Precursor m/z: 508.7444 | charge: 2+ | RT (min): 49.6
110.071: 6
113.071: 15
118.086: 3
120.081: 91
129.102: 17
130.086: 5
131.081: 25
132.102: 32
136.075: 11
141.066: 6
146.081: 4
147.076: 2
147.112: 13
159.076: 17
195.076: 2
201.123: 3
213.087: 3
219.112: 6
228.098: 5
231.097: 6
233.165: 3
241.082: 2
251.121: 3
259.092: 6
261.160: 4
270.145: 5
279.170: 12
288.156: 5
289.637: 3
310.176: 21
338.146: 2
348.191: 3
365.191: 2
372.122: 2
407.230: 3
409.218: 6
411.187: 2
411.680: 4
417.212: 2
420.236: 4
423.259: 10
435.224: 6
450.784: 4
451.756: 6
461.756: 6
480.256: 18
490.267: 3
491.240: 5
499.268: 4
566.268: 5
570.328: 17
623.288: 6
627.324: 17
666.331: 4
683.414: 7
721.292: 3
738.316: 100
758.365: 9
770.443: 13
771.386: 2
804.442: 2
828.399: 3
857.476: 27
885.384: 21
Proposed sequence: (-17.03)-QPRSNGDFL (prob. 99%)
PTMs: cyclisation to pyroglutamate on the N-terminus
Molecular formula: C44H65N13O15
Error: +1.9 ppm
Intensity explained: 42%
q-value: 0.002
Source protein: Protein EVI2A (EVI2A, P22794)
Protein's organism: Homo sapiens
Observed mass: 1015.474 Da
Matched peaks:
120.08  Imm-F
132.10  y1
261.16  y2-H2O
279.17  y2
365.19  b3
566.27  b5
623.29  b6
721.29  b7-NH3
738.32  b7
885.38  b8

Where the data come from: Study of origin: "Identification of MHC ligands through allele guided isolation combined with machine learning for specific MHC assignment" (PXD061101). Organism of origin: Homo sapiens. Recorded for this sample: strain: LP-1; material: cell line MHC class I immunopeptides; extract: sequential acetonitrile elution (mix). Data were acquired on peptides that had not been treated with a protease. MS/MS on Q Exactive, fragmentation by HCD.